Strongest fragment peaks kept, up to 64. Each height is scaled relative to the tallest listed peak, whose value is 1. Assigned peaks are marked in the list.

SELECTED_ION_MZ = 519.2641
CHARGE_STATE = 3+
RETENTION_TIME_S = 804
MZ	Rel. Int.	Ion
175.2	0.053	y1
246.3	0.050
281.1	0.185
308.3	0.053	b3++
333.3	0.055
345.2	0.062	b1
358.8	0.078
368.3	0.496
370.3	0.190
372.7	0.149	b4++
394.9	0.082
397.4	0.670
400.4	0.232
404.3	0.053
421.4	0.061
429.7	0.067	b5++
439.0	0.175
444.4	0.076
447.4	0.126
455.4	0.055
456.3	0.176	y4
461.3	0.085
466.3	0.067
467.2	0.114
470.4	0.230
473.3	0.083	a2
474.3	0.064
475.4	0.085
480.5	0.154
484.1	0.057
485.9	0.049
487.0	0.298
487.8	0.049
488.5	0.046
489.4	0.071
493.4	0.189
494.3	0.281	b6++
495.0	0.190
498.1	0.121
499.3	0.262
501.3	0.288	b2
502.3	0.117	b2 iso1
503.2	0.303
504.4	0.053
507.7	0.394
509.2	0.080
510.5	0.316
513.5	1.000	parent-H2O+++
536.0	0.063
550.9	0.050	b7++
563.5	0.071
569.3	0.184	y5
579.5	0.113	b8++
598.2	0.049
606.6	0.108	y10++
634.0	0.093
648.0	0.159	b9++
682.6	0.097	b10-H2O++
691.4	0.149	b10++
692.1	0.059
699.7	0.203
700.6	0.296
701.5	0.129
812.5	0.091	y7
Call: [TMT6plex]-DRNENEIGHSR
Probability: 99%
Other candidates: none close
Chemical formula: C59[13C]4H103N22[15N]O23
Calculated monoisotopic mass: 1554.7702 Da
Mass error: +0.2 ppm
Matched intensity: 32%
Species: Homo sapiens
Stretches of unproven order: none

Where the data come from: The sample was sourced from Homo sapiens. Proteolytic enzyme: trypsin. The measurements used Orbitrap Fusion Lumos as the mass spectrometer and CID for fragmentation. Expect fragment mass errors of up to 0.5 m/z.